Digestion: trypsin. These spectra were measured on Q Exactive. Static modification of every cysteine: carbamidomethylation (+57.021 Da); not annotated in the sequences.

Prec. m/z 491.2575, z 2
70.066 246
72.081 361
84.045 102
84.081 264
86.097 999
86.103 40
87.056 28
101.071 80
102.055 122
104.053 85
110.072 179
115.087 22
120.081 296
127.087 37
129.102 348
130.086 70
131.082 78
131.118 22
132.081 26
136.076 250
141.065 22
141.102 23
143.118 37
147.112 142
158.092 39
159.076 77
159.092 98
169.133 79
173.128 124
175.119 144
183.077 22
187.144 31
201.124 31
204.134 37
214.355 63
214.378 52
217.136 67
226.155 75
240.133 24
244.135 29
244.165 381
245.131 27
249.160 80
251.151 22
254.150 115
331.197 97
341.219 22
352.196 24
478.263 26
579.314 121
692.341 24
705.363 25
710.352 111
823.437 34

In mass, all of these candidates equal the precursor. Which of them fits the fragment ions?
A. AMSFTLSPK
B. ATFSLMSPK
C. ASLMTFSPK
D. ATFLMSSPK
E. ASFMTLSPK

C

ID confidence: very strong
Annotation: 86.097 imm. L/I, 244.165 y2, 129.102 y1-H2O, 120.081 imm. F, 84.081 imm. K-NH3, 70.066 imm. P, 147.112 y1, 173.128 internal SL-CO, 579.314 y5, 254.150 b3-H2O, 710.352 y6, 331.197 y3, 104.053 imm. M, 131.082 a2, 159.076 b2, 226.155 y2-H2O, 130.086 y1-NH3, 217.136 internal LM-CO, 823.437 y7, 201.124 internal SL, 245.131 internal LM, 478.263 y4, 692.341 y6-H2O, 141.065 b2-H2O